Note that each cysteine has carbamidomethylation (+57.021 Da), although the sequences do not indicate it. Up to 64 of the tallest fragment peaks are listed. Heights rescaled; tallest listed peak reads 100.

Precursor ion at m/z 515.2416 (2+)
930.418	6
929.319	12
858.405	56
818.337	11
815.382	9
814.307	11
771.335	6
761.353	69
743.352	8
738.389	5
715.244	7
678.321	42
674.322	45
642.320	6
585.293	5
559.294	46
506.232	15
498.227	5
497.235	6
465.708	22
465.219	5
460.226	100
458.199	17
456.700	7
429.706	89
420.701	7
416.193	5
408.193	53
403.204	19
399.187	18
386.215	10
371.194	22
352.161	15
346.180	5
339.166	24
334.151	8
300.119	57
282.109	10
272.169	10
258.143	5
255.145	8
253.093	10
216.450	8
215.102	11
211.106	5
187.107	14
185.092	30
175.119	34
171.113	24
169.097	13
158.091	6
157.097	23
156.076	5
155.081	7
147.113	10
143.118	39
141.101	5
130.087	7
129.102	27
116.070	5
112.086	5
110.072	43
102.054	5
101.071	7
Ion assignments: 102.05 is imm(E); 110.07 is imm(H); 112.09 is imm(R-NH3); 158.09 is y1-NH3; 175.12 is y1; 187.11 is a2; 215.10 is b2; 255.15 is y2-NH3; 272.17 is y2; 334.15 is b3-H2O; 352.16 is b3; 386.22 is y3; 399.19 is y6-H2O 2+; 408.19 is y6 2+; 456.70 is y7-H2O 2+; 465.71 is y7 2+; 498.23 is y4-NH3; 506.23 is p-H2O 2+; 678.32 is y5; 815.38 is y6
Match: VDHYENPR
Probability correct: 99%
PTMs: none; Monoisotopic mass: 1028.4676 Da; Error: +1.1 ppm; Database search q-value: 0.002; From protein: Iron-sulfur cluster assembly enzyme ISCU (ISCU, Q9H1K1); Taxon: Homo sapiens

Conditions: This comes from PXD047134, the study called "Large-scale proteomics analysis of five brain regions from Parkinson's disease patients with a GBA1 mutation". The origin of the sample is Homo sapiens. Non-targeted proteomics of post-mortem brain tissue from Parkinson's disease patients with a GBA1 mutation, idiopathic Parkinson's disease patients and matched controls. The study asks how protein levels and pathways differ between these groups across five brain regions. Conditions of this sample: material: brain tissue; clinical group: idiopathic Parkinson's disease. The peptides result from digestion with trypsin. Instrument used: Q Exactive HF. Fragmentation used: HCD.